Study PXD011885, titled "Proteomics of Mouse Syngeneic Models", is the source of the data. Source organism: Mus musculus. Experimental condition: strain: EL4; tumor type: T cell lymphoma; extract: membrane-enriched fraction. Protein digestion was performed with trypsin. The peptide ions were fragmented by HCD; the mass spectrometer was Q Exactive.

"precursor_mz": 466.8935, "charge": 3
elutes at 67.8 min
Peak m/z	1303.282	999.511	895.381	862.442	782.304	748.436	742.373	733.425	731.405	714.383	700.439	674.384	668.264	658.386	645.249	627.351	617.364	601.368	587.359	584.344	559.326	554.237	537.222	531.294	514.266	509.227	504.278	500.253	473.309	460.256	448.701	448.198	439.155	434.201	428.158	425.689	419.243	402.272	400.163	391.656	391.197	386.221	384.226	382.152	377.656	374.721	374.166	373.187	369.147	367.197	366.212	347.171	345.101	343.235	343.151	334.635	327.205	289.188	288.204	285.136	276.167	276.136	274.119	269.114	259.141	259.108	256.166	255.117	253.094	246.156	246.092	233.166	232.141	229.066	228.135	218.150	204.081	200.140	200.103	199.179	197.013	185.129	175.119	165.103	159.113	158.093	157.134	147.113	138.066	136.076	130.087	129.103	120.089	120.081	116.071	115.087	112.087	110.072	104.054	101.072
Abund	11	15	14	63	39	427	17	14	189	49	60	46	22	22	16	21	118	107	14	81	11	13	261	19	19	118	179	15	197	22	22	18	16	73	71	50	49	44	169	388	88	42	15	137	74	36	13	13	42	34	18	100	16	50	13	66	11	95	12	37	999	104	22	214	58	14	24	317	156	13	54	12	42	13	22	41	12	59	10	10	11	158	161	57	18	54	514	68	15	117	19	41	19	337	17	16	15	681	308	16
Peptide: HDFHMNILDTR (0.99)
Molecular formula: C60H91N19O18S; Precursor error: +5.5 ppm; Explained intensity: 58%; Cleavages seen: 9 of 10; Source protein: Programmed cell death protein 1 (Pdcd1, Q02242); Observed mass: 1397.659 Da
Peak annotations: M immonium = 104.054, H immonium = 110.072, R-NH3 immonium = 112.087, F immonium = 120.081, y1-NH3 = 158.093, y1 = 175.119, internal NI-CO = 200.140, internal NI = 228.135, internal MN = 246.092, b2 = 253.094, y2-NH3 = 259.141, b4^2 = 269.114, y2 = 276.167, internal FH = 285.136, b5^2 = 334.635, y6^2 = 366.212, y3-H2O = 373.187, y3-NH3 = 374.166, b3-H2O = 382.152, y3 = 391.197, b6^2 = 391.656, b3 = 400.163, b7^2 = 448.198, y8^2 = 500.253, y4 = 504.278, a4 = 509.227, b4 = 537.222, y5 = 617.364, b5 = 668.264, y6-NH3 = 714.383, y6 = 731.405, b6 = 782.304, y7 = 862.442, b7 = 895.381, y8 = 999.511